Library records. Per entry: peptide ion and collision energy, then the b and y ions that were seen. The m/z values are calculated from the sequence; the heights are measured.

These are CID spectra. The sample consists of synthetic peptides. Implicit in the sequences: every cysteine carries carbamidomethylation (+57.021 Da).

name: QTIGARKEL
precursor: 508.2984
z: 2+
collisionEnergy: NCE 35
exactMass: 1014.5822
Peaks
1) 230.114(18) = b2+
2) 261.145(4) = y2+
3) 314.182(1) = b6++
4) 337.203(17) = y6++
5) 343.198(7) = b3+
6) 389.239(11) = y3+
7) 393.745(29) = y7++
8) 400.219(3) = b4+
9) 442.751(100) = b8++
10) 444.269(26) = y8++
11) 471.256(2) = b5+
12) 545.341(19) = y4+
13) 616.378(16) = y5+
14) 627.357(7) = b6+
15) 673.399(92) = y6+
16) 755.452(15) = b7+
17) 786.483(74) = y7+
18) 884.495(1) = b8+
19) 887.531(18) = y8+
//

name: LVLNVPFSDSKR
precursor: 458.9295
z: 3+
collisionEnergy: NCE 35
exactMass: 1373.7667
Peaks
1) 175.119(1) = y1+
2) 195.627(1) = y3++
3) 213.160(17) = b2+
4) 253.140(1) = y4++
5) 296.656(1) = y5++
6) 303.214(1) = y2+
7) 326.244(2) = b3+
8) 370.190(1) = y6++
9) 390.246(1) = y3+
10) 418.717(10) = y7++
11) 440.287(8) = b4+
12) 468.251(3) = y8++
13) 505.273(1) = y4+
14) 525.272(11) = y9++
15) 539.355(1) = b5+
16) 581.814(100) = y10++
17) 592.305(1) = y5+
18) 600.835(1) = b11++
19) 631.349(10) = y11++
20) 636.408(1) = b6+
21) 739.373(1) = y6+
22) 783.476(1) = b7+
23) 836.426(3) = y7+
24) 870.508(1) = b8+
25) 935.495(1) = y8+
26) 985.535(1) = b9+
//

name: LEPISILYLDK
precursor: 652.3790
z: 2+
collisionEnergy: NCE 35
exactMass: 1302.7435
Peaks
1) 243.134(9) = b2+
2) 262.140(1) = y2+
3) 340.187(1) = b3+
4) 375.224(1) = y3+
5) 426.247(1) = y7++
6) 453.271(1) = b4+
7) 482.789(1) = y8++
8) 531.316(100) = y9++
9) 538.287(4) = y4+
10) 540.303(1) = b5+
11) 595.837(1) = y10++
12) 764.455(1) = y6+
13) 766.471(3) = b7+
14) 851.487(5) = y7+
15) 929.534(1) = b8+
16) 964.571(1) = y8+
17) 1042.618(1) = b9+
18) 1061.624(34) = y9+
19) 1157.645(1) = b10+
20) 1190.667(1) = y10+
//

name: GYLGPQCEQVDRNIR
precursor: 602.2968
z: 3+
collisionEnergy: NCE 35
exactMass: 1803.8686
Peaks
1) 175.119(1) = y1+
2) 221.092(10) = b2+
3) 279.677(1) = y4++
4) 288.203(1) = y2+
5) 334.176(13) = b3+
6) 337.191(1) = y5++
7) 386.725(3) = y6++
8) 391.198(6) = b4+
9) 402.246(4) = y3+
10) 450.754(1) = y7++
11) 488.250(3) = b5+
12) 515.275(4) = y8++
13) 558.347(6) = y4+
14) 595.291(3) = y9++
15) 616.309(1) = b6+
16) 659.320(1) = y10++
17) 673.374(2) = y5+
18) 707.846(28) = y11++
19) 736.357(100) = y12++
20) 759.344(2) = b13++
21) 772.442(1) = y6+
22) 776.340(2) = b7+
23) 792.899(29) = y13++
24) 815.886(3) = b14++
25) 874.431(2) = y14++
26) 900.501(1) = y7+
27) 1029.544(1) = y8+
28) 1033.441(1) = b9+
29) 1247.536(1) = b11+
//

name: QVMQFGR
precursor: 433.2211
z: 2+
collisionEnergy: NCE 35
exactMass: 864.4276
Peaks
1) 175.119(6) = y1+
2) 228.134(12) = b2+
3) 232.140(55) = y2+
4) 254.137(3) = y4++
5) 319.658(54) = y5++
6) 359.175(10) = b3+
7) 369.192(3) = y6++
8) 379.209(100) = y3+
9) 487.233(3) = b4+
10) 507.267(45) = y4+
11) 634.302(1) = b5+
12) 638.308(51) = y5+
13) 691.323(1) = b6+
14) 737.376(4) = y6+
//

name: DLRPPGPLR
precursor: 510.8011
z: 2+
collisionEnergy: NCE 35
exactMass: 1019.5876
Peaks
1) 175.119(2) = y1+
2) 229.118(1) = b2+
3) 241.640(1) = b4++
4) 270.169(3) = y5++
5) 288.203(1) = y2+
6) 290.166(1) = b5++
7) 318.677(2) = b6++
8) 318.695(2) = y6++
9) 367.203(1) = b7++
10) 385.219(7) = b3+
11) 385.256(7) = y3+
12) 396.746(2) = y7++
13) 423.745(1) = b8++
14) 442.277(1) = y4+
15) 453.288(100) = y8++
16) 482.272(4) = b4+
17) 539.330(1) = y5+
18) 579.325(1) = b5+
19) 636.346(16) = b6+
20) 636.383(16) = y6+
21) 733.399(1) = b7+
22) 792.484(3) = y7+
23) 846.483(3) = b8+
24) 905.568(1) = y8+
//

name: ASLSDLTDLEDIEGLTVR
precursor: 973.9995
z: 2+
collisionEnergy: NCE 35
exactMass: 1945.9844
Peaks
1) 272.160(1) = b3+
2) 274.187(1) = y2+
3) 359.193(3) = b4+
4) 375.235(29) = y3+
5) 474.219(6) = b5+
6) 488.319(8) = y4+
7) 516.272(2) = y9++
8) 545.341(66) = y5+
9) 572.814(2) = y10++
10) 587.304(9) = b6+
11) 630.328(2) = y11++
12) 674.383(84) = y6+
13) 680.851(1) = y12++
14) 688.351(7) = b7+
15) 737.393(2) = y13++
16) 787.467(45) = y7+
17) 794.907(4) = y14++
18) 803.378(23) = b8+
19) 838.423(24) = y15++
20) 894.965(17) = y16++
21) 902.494(90) = y8+
22) 916.462(27) = b9+
23) 938.481(7) = y17++
24) 1031.537(100) = y9+
25) 1045.505(34) = b10+
26) 1144.621(50) = y10+
27) 1160.532(36) = b11+
28) 1259.648(74) = y11+
29) 1273.616(36) = b12+
30) 1360.695(95) = y12+
31) 1402.658(36) = b13+
32) 1459.680(9) = b14+
33) 1473.780(22) = y13+
34) 1572.764(30) = b15+
35) 1588.807(16) = y14+
36) 1673.812(6) = b16+
37) 1675.839(7) = y15+
38) 1772.880(6) = b17+
//

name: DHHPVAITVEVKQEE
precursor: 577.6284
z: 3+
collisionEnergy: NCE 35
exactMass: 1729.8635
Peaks
1) 244.106(4) = b4++
2) 253.093(5) = b2+
3) 267.132(1) = y4++
4) 277.103(5) = y2+
5) 329.159(4) = b6++
6) 385.701(9) = b7++
7) 390.152(6) = b3+
8) 405.162(7) = y3+
9) 430.722(15) = y7++
10) 436.225(20) = b8++
11) 481.245(24) = y8++
12) 485.759(36) = b9++
13) 487.205(8) = b4+
14) 533.257(49) = y4+
15) 537.787(7) = y9++
16) 550.280(67) = b10++
17) 573.306(1) = y10++
18) 586.273(8) = b5+
19) 599.814(22) = b11++
20) 632.325(25) = y5+
21) 657.310(7) = b6+
22) 663.862(14) = b12++
23) 671.367(8) = y12++
24) 727.891(33) = b13++
25) 739.896(21) = y13++
26) 761.368(31) = y6+
27) 770.394(10) = b7+
28) 792.412(100) = b14++
29) 808.426(4) = y14++
30) 860.436(8) = y7+
31) 871.442(7) = b8+
32) 961.484(4) = y8+
33) 970.510(5) = b9+
34) 1099.553(1) = b10+
35) 1145.605(1) = y10+
36) 1198.621(1) = b11+
//